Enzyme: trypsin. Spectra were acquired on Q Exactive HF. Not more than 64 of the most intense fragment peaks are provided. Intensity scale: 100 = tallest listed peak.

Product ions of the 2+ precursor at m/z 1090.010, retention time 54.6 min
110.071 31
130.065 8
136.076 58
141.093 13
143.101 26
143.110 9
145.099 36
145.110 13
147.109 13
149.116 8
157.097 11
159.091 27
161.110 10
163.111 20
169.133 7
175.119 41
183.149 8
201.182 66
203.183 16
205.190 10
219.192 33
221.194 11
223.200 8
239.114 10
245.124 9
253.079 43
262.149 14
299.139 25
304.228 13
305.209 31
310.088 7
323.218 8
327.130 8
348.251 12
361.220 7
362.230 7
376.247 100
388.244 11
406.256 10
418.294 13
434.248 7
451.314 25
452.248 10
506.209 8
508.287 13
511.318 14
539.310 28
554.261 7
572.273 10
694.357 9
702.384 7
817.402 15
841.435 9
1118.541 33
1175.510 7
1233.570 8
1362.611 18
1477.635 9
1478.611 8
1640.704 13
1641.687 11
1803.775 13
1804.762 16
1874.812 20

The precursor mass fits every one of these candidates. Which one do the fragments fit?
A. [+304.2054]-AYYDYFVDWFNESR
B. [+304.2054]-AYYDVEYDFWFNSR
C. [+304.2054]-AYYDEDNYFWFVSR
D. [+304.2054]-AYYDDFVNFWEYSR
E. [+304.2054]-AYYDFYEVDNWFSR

Best fit: C

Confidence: 99%
Peak identities: [(175.119, "y1"), (262.149, "y2"), (361.220, "y3"), (508.287, "y4"), (841.435, "y6"), (1118.541, "y8"), (1233.570, "y9"), (1362.611, "y10"), (1477.635, "y11"), (1640.704, "y12"), (1803.775, "y13"), (376.247, "b1"), (539.310, "b2"), (702.384, "b3"), (817.402, "b4"), (1175.510, "b7"), (245.124, "y2-NH3"), (348.251, "a1"), (511.318, "a2"), (136.076, "immonium Y"), (159.091, "immonium W")]